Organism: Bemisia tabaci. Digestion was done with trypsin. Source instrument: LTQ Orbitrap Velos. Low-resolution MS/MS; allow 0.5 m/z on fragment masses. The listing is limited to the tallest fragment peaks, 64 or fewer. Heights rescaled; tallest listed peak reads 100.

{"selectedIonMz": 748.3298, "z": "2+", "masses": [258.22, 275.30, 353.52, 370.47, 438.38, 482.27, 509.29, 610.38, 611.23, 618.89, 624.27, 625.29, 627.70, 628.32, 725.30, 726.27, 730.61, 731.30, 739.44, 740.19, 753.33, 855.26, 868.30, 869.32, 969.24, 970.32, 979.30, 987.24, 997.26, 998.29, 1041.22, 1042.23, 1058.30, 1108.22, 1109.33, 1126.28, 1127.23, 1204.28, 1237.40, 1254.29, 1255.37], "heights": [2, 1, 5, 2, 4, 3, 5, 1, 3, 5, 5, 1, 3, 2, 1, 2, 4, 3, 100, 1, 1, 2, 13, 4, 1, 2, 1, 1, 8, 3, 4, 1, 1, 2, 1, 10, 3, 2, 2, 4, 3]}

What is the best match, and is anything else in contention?
QLQEEDEDAYQK [confident]

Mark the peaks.
y(3) 438.38 | b(4)-NH3 482.27 | y(4) 509.29 | b(5)-NH3 611.23 | y(10)-H2O^2+ 618.89 | y(5) 624.27 | y(5) M+1 625.29 | y(10)^2+ 627.70 | b(6)-NH3 726.27 | precursor-H2O^2+ 739.44 | y(7) 868.30 | y(7) M+1 869.32 | y(8) 997.26 | y(8) M+1 998.29 | b(9)-NH3 1041.22 | b(9)-NH3 M+1 1042.23 | y(9) 1126.28 | y(9) M+1 1127.23 | y(10) 1254.29 | y(10) M+1 1255.37

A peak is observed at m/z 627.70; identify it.
It is y(10)^2+ at m/z 627.70: the last 10 residues (QEEDEDAYQK), charge 2+.

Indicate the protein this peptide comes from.
Large ribosomal subunit protein uL18 (BEMITA_LOCUS7033, A0A9P0G4Y8), residues 210 to 221.

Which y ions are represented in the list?
y3, y4, y5, y7, y8, y9 and y10.